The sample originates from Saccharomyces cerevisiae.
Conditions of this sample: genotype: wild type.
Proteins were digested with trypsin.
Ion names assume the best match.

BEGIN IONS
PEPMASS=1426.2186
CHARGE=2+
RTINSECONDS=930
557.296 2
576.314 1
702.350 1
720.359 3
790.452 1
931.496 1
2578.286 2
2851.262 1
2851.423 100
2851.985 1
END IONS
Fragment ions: y5 (576.314), y7 +TL (790.452), y25 (2578.286), b6 (557.296), b7 +Y (720.359), b7-18 (702.350), prec (2851.423)
Best candidate: TTAPSVYPLAPVC[Carbamidomethyl]GDTTGSSVTLGC[Carbamidomethyl]LVK
Estimated confidence: toss-up